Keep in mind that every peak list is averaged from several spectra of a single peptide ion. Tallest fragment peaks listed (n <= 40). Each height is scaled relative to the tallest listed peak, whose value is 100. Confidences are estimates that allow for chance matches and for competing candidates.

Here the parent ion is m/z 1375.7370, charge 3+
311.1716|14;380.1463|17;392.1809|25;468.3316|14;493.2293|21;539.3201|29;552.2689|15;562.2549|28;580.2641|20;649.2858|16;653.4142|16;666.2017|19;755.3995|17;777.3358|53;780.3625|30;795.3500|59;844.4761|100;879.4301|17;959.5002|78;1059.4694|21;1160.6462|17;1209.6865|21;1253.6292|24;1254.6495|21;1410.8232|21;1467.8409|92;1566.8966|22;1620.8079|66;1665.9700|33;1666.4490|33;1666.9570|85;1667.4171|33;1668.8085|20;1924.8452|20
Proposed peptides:
1) IYDTSSQPLSQILSQVQQDGASIVVGPLLKN(deam)NVEELLK	70%
2) IYDTSSQPLSQILSQVQQDGASIVVGPLLKNN(deam)VEELLK	20%
Protein: Penicillin-binding protein activator LpoA (lpoA, P45464); Residues: 360-397
Interpreted peaks (best match): [(380.1463, "int(YDT)"), (392.1809, "b3"), (493.2293, "b4"), (539.3201, "int(PLSQI)"), (552.2689, "a5"), (562.2549, "b5-18"), (580.2641, "b5"), (649.2858, "b6-18"), (777.3358, "b7-18"), (795.3500, "b7"), (844.4761, "y7"), (959.5002, "y8"), (1410.8232, "y12"), (1467.8409, "y13"), (1566.8966, "y14"), (1665.9700, "y15")]

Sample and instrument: Sample origin: Escherichia coli. Fragmented using HCD.